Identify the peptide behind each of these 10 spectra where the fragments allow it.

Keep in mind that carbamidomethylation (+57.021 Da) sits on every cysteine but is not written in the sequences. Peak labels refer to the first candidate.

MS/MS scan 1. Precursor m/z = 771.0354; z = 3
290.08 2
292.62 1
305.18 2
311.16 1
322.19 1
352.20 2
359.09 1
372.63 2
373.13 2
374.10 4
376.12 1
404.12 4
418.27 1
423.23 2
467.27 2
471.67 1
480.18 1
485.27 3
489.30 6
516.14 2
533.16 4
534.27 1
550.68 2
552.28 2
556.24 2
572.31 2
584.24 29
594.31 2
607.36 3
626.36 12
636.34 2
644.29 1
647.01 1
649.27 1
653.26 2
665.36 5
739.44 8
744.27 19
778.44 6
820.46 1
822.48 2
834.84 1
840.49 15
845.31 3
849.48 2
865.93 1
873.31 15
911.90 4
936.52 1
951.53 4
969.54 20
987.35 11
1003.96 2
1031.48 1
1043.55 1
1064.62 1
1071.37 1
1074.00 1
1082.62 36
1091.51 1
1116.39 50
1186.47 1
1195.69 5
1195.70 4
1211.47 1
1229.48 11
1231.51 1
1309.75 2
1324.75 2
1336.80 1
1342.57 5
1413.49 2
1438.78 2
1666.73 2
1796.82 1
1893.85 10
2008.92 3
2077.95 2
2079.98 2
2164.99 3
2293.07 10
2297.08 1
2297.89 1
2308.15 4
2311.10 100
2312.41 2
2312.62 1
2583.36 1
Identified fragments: 305.18 = y_3 +ASK; 489.30 = y_5 +AI; 626.36 = y_6 +H; 739.44 = y_7 +L; 840.49 = y_8 +T; 969.54 = y_9 +E; 485.27 = y_9++; 1082.62 = y_10 +L; 1195.70 = y_11 +I; 1324.75 = y_12 +E; 1438.78 = y_13 +N; 374.10 = b_3 +M(+15.99)ED(-18.01); 584.24 = b_5 +PI; 744.27 = b_6 +C; 873.31 = b_7 +E; 987.35 = b_8 +N; 1116.39 = b_9 +E; 1229.48 = b_10 +I; 1342.57 = b_11 +L; 911.90 = b_15++; 1893.85 = b_16 +A; 1003.96 = b_17++ +I; 2077.95 = b_18 +A; 2164.99 = b_19 +S; 822.48 = y_8-H2O; 951.53 = y_9-H2O; 1064.62 = y_10-H2O; 1211.47 = b_10-H2O; 1074.00 = b_19-H2O++; 556.24 = a_5; 845.31 = a_7; 2311.10 = prec; 322.19 = internal LHA; 352.20 = internal TLH; 373.13 = internal ENE; 404.12 = internal CEN; 423.23 = internal TLHA; 533.16 = internal CENE
Proposed peptides: {"M(+15.99)ED(-18.01)PICENEILETLHAIASK": "55%", "M(+15.99)E(-18.01)DPICENEILETLHAIASK": "30%"}
Too few site-determining ions to place the modification firmly.

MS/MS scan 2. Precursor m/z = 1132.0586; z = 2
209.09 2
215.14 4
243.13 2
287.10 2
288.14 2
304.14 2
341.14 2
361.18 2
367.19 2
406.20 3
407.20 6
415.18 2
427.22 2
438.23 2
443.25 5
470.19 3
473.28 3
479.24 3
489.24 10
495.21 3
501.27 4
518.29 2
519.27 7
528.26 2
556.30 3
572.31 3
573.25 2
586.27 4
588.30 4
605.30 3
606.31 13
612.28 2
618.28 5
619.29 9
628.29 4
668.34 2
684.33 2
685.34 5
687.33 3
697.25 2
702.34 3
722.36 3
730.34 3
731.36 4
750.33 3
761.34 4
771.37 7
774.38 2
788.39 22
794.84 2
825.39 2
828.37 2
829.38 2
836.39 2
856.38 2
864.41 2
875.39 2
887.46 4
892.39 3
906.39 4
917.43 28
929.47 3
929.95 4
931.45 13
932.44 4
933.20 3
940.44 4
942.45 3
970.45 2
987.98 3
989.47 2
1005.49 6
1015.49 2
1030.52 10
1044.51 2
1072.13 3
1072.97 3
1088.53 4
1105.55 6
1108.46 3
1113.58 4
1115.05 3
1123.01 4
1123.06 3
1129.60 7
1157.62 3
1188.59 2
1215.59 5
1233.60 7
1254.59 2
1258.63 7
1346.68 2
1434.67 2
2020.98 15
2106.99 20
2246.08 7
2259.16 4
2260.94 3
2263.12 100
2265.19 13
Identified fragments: 489.24 = y_4; 618.28 = y_5 +E; 731.36 = y_6 +L; 788.39 = y_7 +G; 917.43 = y_8 +E; 1030.52 = y_9 +I; 1129.60 = y_10 +V; 1258.63 = y_11 +E; 929.47 = y_17++; 2020.98 = y_18 +Y; 243.13 = b_2 +EL; 406.20 = b_3 +Y; 606.31 = b_5 +LS; 1005.49 = b_9; 1233.60 = b_11 +EV; 1346.68 = b_12 +I; 556.30 = y_10-H2O++; 864.41 = y_16-NH3++; 501.27 = b_4-H2O; 588.30 = b_5-H2O; 702.34 = b_6-H2O; 1215.59 = b_11-H2O; 215.14 = a_2; 1123.06 = prec-H2O++; 2263.12 = prec; 287.10 = internal NN(+0.98)G
Proposed peptides: {"ELYLSNN(+0.98)GIEVIEGLENNNK": "95%"}

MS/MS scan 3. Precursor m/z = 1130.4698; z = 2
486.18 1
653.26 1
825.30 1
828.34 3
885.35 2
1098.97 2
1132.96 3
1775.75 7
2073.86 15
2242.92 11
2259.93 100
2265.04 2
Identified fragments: 653.26 = y_5; 825.30 = y_7 +GD; 2073.86 = y_21; 486.18 = b_5; 828.34 = b_9; 885.35 = b_10 +G; 2259.93 = prec
Proposed peptides: {"GEP(+15.99)GEP(+15.99)GTAGPP(+15.99)GPSVGDEDSM(+15.99)R": "35%"}

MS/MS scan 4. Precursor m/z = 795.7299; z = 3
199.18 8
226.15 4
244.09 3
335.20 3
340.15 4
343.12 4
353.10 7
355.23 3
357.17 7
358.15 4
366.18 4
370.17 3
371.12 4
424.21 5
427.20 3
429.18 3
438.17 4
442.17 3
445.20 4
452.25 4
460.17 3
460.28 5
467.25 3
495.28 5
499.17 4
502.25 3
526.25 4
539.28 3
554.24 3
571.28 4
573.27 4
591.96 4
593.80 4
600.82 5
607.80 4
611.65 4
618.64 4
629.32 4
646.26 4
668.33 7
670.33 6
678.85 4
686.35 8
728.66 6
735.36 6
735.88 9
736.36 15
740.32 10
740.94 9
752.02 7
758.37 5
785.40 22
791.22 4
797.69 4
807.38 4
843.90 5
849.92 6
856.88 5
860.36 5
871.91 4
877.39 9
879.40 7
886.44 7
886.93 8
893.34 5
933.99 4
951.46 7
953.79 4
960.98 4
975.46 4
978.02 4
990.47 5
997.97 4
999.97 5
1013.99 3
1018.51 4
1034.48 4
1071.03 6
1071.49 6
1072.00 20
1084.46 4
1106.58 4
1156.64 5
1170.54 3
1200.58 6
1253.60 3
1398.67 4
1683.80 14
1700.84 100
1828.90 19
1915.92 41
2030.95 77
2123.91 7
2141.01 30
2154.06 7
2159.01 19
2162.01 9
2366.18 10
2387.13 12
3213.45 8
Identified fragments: 740.32 = y_7; 877.39 = y_8 +H; 990.47 = y_9 +I; 1700.84 = y_16; 886.44 = y_17++ +A; 1828.90 = y_18 +G; 1915.92 = y_19 +S; 2030.95 = y_20 +D; 2159.01 = y_21 +Q; 355.23 = b_3 +LLQ; 2154.06 = b_21; 860.36 = y_8-NH3; 1200.58 = y_11-NH3; 735.88 = y_14-H2O++; 736.36 = y_14-NH3++; 1683.80 = y_16-NH3; 2141.01 = y_21-H2O; 1071.49 = y_21-NH3++; 452.25 = b_4-H2O; 539.28 = b_5-H2O; 668.33 = b_7-NH3; 199.18 = a_2; 244.09 = internal QD; 357.17 = internal LQD; 438.17 = internal GQHD
Proposed peptides: {"LLQDSGAPDGTLNIIHGQHDAVN": "90%"}

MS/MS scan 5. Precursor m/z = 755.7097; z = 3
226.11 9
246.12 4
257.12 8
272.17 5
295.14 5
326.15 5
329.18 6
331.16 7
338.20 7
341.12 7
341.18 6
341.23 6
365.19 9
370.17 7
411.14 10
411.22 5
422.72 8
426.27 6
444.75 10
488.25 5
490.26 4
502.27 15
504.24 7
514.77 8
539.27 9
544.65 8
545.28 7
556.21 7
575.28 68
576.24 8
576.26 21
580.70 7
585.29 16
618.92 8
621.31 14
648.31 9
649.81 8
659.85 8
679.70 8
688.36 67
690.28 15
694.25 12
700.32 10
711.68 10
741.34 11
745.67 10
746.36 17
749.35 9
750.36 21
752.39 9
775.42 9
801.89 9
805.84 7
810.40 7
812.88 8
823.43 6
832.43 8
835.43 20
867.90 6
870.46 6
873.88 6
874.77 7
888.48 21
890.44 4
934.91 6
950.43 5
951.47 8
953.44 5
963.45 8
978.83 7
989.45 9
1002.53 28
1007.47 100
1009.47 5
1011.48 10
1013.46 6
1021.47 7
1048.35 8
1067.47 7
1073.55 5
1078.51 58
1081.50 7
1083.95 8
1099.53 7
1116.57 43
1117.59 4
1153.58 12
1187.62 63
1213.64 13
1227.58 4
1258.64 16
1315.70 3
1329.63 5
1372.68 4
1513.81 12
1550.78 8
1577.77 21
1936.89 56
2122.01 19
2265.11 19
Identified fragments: 488.25 = y_4; 575.28 = y_5 +S; 688.36 = y_6 +I; 835.43 = y_7 +F; 1007.47 = y_9 +GN(+0.98); 504.24 = y_9++; 1078.51 = y_10 +A; 365.19 = b_4; 775.42 = b_8; 888.48 = b_9 +I; 444.75 = b_9++; 1002.53 = b_10 +N; 1116.57 = b_11 +N; 1187.62 = b_12 +A; 1258.64 = b_13 +A; 1315.70 = b_14 +G; 1577.77 = b_16 +N(+0.98)F; 989.45 = y_9-H2O; 621.31 = b_13-NH3++; 2265.11 = prec; 257.12 = internal NAA; 426.27 = internal VVIN
Proposed peptides: {"VAGHPDVVINNAAGN(+0.98)FISPSER": "98%"}

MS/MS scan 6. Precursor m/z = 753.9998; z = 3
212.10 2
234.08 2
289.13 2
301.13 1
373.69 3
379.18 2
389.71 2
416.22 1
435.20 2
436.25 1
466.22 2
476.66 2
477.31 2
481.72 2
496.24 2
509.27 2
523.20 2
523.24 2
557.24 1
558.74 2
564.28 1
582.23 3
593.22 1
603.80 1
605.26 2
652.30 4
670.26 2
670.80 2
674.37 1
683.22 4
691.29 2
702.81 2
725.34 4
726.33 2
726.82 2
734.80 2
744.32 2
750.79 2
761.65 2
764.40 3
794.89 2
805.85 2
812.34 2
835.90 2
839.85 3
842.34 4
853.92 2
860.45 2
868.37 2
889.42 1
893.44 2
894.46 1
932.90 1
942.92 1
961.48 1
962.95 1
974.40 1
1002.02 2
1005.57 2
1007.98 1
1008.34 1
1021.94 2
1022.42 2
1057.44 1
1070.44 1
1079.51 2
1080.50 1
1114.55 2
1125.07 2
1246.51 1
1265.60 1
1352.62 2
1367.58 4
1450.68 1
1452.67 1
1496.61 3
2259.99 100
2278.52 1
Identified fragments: no assignments
Proposed peptides: none found

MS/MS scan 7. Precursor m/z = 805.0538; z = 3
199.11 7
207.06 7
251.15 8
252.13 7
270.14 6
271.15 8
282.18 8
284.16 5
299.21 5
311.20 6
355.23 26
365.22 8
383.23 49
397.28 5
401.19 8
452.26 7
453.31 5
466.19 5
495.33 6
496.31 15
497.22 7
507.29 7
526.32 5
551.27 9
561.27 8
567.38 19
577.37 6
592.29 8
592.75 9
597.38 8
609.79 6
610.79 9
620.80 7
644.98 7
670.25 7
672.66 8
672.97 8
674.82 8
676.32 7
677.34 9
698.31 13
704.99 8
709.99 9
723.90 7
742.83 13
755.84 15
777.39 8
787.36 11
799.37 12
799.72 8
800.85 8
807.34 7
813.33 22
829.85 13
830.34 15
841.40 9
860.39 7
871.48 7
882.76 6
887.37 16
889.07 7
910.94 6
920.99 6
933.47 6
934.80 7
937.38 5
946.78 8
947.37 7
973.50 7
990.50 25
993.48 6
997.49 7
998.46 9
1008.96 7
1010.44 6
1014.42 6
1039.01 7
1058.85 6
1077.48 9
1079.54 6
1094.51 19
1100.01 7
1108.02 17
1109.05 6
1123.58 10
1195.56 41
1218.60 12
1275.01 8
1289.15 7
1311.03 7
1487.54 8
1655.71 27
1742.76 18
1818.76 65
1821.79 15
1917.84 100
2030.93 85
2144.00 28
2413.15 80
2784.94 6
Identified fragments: 933.47 = y_8; 990.50 = y_9 +G; 561.27 = y_10++ +M; 1218.60 = y_11 +P; 609.79 = y_11++; 1655.71 = y_15; 1818.76 = y_16 +Y; 1917.84 = y_17 +V; 2030.93 = y_18 +I; 2144.00 = y_19 +L; 1108.02 = y_20++ +A; 199.11 = b_2 +TP; 270.14 = b_3 +A; 383.23 = b_4 +L; 496.31 = b_5 +I; 1195.56 = b_11; 1077.48 = b_20++; 365.22 = b_4-H2O; 577.37 = b_6-H2O; 355.23 = a_4; 799.37 = prec-NH3+++; 2413.15 = prec; 282.18 = internal PAL; 397.28 = internal ALIV
Proposed peptides: {"TPALIVYGDQDPMGSSSFQHLK with a sodium ion in place of a proton (+21.982 Da); the site is not settled": "90%"}

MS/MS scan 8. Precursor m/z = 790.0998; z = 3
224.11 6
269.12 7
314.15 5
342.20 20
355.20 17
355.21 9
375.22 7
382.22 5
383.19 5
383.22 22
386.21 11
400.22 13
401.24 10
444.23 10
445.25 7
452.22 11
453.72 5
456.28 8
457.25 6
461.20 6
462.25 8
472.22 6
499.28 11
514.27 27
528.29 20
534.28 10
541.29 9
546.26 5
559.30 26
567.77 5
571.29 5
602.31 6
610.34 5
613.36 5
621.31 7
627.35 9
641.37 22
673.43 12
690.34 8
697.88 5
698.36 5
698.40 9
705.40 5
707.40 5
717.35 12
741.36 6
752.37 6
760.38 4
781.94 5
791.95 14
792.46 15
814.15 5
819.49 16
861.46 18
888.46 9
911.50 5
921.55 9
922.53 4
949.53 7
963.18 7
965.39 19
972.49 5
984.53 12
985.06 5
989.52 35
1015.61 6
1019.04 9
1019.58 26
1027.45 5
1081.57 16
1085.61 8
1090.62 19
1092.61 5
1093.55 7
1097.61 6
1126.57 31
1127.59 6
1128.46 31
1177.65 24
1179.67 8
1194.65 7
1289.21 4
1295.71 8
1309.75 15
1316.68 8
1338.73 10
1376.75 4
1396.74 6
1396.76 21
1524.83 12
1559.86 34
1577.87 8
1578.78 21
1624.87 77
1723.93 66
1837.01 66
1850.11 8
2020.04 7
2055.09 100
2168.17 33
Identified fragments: 386.21 = y_3 +NPR; 457.25 = y_4 +A; 528.29 = y_5 +A; 641.37 = y_6 +L; 861.46 = y_8 +GY; 989.52 = y_9 +Q; 1126.57 = y_10 +H; 1338.73 = y_12 +LV; 1624.87 = y_15 +TQG; 1723.93 = y_16 +V; 1837.01 = y_17 +L; 984.53 = y_18++ +M; 2055.09 = y_19 +S; 2168.17 = y_20 +I; 401.24 = b_4; 1097.61 = b_21++; 972.49 = y_9-NH3; 1019.04 = y_19-H2O++; 514.27 = b_5-H2O; 627.35 = b_6-H2O; 400.22 = internal TQGL; 445.25 = internal LISM
Proposed peptides: {"SLISMLVTQGLVHQGYLAANPR": "99%"}

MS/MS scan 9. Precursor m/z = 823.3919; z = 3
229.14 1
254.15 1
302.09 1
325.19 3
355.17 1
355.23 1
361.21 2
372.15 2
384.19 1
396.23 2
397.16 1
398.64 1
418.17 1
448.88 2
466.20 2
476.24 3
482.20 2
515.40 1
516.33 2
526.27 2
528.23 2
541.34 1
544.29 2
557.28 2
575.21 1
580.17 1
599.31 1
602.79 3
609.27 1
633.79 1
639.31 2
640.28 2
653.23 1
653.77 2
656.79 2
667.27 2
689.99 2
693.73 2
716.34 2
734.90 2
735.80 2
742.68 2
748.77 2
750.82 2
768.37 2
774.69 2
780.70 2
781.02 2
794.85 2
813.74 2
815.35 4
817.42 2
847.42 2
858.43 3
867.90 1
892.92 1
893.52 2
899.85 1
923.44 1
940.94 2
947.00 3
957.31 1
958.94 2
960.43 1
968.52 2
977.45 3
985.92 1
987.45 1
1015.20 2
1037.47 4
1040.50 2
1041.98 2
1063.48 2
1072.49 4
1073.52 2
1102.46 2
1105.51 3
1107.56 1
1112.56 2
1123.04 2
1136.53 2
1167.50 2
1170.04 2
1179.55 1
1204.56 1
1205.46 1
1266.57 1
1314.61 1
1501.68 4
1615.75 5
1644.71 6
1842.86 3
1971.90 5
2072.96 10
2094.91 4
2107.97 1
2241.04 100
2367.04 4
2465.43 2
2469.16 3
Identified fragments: 361.21 = y_3 +VDK; 476.24 = y_4 +D; 847.42 = y_8; 1105.51 = y_10 +EE; 1204.56 = y_11 +V; 602.79 = y_11++; 1501.68 = y_13 +CH; 1842.86 = y_16 +EVI; 1971.90 = y_17 +E; 2072.96 = y_18 +T; 1072.49 = y_19++ +A; 2241.04 = y_20 +P; 325.19 = b_3 +LNP; 396.23 = b_4 +A; 2107.97 = b_19; 977.45 = y_17-H2O++; 1063.48 = y_19-H2O++; 384.19 = internal NPAT; 528.23 = internal PATEE
Proposed peptides: {"LNPATEEVICHVEEGDKADVDK": "99%"}

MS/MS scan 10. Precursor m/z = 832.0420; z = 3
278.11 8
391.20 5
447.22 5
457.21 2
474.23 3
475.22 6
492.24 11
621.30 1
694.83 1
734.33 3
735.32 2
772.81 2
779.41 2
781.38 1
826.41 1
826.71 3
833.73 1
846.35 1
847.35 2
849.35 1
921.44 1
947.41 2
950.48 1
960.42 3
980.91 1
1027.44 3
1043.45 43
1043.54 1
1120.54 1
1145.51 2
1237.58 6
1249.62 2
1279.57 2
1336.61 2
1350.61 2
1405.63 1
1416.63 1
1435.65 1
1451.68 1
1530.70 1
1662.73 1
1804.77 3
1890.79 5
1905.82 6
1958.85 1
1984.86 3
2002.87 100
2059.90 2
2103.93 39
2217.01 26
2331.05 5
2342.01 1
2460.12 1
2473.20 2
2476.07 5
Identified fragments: no assignments
Proposed peptides: none found

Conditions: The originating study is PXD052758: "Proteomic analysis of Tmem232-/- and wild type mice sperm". Organism: Mus musculus. Proteins were proteolysed with trypsin. Spectrometer: timsTOF Pro. Fragments with a clear isotope pattern were recalculated as singly charged ions.